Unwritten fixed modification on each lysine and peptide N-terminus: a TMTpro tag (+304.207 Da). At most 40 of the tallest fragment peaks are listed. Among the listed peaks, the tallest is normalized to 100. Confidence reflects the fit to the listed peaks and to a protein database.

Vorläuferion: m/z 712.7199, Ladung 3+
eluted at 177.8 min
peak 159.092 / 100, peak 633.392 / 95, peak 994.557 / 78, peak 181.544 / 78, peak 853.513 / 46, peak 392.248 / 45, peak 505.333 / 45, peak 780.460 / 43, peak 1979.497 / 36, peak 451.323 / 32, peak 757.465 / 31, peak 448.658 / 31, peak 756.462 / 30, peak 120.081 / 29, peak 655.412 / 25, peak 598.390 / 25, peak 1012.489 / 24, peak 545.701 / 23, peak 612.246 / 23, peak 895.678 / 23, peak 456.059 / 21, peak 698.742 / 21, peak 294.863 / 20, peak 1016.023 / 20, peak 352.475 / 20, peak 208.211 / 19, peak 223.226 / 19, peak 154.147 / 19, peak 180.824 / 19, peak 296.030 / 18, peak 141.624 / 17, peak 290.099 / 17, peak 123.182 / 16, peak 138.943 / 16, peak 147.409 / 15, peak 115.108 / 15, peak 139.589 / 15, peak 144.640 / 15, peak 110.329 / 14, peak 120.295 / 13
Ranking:
#1 SIQFVDWCPTGFK, probability 99%
PTMs: only the fixed ones | Elemental formula: C88[13C]14H152N18[15N]4O25S | Calculated mass: 2135.1371 Da | Intensity explained: 50% | Bond coverage: 10 of 12 | Order taken from the database: V5-D6, W7-C8
Explained peaks: 159.09 [imm W] | 633.39 [b3] | 994.56 [b6] | 853.51 [y5] | 392.25 [b1] | 505.33 [b2] | 780.46 [b4] | 451.32 [y1] | 756.46 [y4] | 120.08 [imm F] | 655.41 [y3] | 598.39 [y2] | 290.10 [int(WC)]

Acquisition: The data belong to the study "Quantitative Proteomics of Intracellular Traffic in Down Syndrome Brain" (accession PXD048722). Species sampled: Mus musculus. Experimental condition: strain: Ts65Dn x B6C3F1 offspring; material: cerebral cortex synaptic fraction; extract: Triton-insoluble synaptic fraction. The digestion used trypsin. Spectra were acquired on Orbitrap Fusion.